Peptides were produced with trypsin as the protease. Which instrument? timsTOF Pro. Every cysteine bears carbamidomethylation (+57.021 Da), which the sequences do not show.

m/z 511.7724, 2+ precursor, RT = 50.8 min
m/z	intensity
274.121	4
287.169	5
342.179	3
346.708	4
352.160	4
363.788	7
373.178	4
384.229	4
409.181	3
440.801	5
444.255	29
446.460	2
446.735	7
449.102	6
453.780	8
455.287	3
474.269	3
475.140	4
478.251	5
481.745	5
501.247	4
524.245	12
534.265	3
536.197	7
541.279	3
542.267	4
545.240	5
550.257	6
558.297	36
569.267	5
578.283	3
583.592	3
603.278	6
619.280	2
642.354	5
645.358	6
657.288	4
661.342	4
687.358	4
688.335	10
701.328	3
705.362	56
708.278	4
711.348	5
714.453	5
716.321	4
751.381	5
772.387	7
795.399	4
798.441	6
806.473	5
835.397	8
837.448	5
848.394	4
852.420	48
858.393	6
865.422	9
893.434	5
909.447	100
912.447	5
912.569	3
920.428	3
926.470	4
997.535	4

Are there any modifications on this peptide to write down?
Modifications to report: none.

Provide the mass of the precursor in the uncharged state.
It comes to 1021.530 Da, via (m/z − 1.00728) × 2.

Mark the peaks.
ion	m/z
y4	444.255
y5 +N	558.297
y6 +F	705.362
y7 +F	852.420
y8 +G	909.447
y5-NH3	541.279
y6-H2O	687.358
y6-NH3	688.335
y7-NH3	835.397
GFF internal	352.160
FFN internal	409.181

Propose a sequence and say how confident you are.
* IGFFNPTAR (high)